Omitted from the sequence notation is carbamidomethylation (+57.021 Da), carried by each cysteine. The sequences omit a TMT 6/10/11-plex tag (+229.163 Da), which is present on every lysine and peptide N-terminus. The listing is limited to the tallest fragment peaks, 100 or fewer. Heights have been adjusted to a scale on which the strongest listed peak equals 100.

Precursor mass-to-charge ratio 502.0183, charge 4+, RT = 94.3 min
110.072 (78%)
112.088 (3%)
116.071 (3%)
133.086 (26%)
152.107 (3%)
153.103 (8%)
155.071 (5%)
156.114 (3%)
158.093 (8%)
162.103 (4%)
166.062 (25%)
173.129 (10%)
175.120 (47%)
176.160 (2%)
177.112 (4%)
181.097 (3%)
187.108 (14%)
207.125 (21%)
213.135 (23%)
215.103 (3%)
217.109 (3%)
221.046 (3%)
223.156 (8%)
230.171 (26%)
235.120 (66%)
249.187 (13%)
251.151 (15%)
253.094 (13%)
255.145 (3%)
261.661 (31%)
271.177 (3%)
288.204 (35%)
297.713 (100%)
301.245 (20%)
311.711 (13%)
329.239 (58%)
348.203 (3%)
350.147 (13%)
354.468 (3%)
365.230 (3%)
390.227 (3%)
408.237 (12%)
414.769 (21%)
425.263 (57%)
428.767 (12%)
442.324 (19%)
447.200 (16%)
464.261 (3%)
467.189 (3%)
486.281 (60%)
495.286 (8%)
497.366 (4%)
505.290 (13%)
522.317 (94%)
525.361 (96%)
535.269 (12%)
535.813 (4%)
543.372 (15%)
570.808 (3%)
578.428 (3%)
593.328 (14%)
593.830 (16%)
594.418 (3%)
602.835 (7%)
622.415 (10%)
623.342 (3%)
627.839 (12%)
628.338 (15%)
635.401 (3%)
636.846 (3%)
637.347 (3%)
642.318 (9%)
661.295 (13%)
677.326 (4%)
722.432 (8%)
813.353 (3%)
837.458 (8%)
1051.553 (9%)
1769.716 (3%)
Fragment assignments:
- b3-H3PO4, 525.36
- y4, 522.32
- imm(H), 110.07
- PH internal, 235.12
- b7-H3PO4++, 486.28
- b1, 329.24
- y3, 425.26
- y1, 175.12
- y2, 288.20
- y4++, 261.66
- intact tag, 230.17
- y3++, 213.14
- PH-CO internal, 207.13
- a1, 301.25
- b2, 442.32
- PPHD internal, 447.20
- b9-H3PO4++ isotope, 593.83
- HL internal, 251.15
- DV-CO internal, 187.11
- b9-H3PO4++, 593.33
- y4-NH3, 505.29
- PPHDVD internal, 661.30
- HD internal, 253.09
- PHD internal, 350.15
- b7++, 535.27
- y3-NH3, 408.24
- b6-H3PO4++, 428.77
- b4-H3PO4, 622.42
- b9++, 642.32
- y9, 1051.55
- y1-NH3, 158.09
- HL-CO internal, 223.16
- y7, 837.46
- y6, 722.43
- b8-H3PO4++, 535.81
- HDVD internal, 467.19
- y5, 635.40
- DV internal, 215.10
- LPH internal, 348.20
- imm(R-NH3), 112.09
- b10-H3PO4++ isotope, 637.35
- b10-H3PO4++, 636.85
- b3, 623.34
- y2-NH3, 271.18
Proposed peptide: VLT(+79.97)PPHDVDSLPHLR
Estimated confidence: almost certain, 99%
PTMs: phosphorylation on T3; Formula: C84[13C]4H143N23[15N]O27P; Calculated mass: 2004.0397 Da; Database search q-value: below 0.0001; Observed mass: 2004.044 Da; Residues whose order the peaks leave open: P4-H6

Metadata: Biological source: Mus musculus. The digest was prepared with trypsin. The technique used to fragment the peptides was HCD.